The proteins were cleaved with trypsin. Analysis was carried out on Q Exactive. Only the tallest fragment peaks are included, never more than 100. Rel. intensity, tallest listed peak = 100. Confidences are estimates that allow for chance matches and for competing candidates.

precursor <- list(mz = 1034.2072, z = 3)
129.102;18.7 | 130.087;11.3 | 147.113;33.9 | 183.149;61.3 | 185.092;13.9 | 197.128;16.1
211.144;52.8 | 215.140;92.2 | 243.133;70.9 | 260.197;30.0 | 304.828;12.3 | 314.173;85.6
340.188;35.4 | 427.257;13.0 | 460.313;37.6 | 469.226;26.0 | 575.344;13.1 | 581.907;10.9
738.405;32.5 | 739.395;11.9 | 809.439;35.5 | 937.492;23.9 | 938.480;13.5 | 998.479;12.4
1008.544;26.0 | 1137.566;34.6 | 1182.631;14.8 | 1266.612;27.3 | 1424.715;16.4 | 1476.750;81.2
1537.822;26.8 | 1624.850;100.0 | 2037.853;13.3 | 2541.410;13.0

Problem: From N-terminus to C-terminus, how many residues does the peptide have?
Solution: 27 residues.

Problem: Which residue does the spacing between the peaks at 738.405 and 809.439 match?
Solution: gap=71.034; residue=alanine (A); residue mass=71.037

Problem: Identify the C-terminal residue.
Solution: Lysine (K)

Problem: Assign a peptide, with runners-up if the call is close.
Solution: {"EIALLENLQREDLSPLEEAQAYDSLLK": "98%"}

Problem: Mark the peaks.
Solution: 129.10 is y_1-H2O; 130.09 is y_1-NH3; 147.11 is y_1; 183.15 is int(PL-CO); 185.09 is int(SP); 211.14 is int(PL); 215.14 is a_2; 243.13 is b_2; 260.20 is y_2; 314.17 is b_3; 340.19 is int(PLE); 427.26 is b_4; 460.31 is y_4; 469.23 is int(PLEE); 575.34 is y_5; 738.41 is y_6; 809.44 is y_7; 937.49 is y_8; 1008.54 is y_9; 1137.57 is y_10; 1266.61 is y_11; 1424.72 is b_12; 1476.75 is y_13; 1537.82 is b_13; 1624.85 is b_14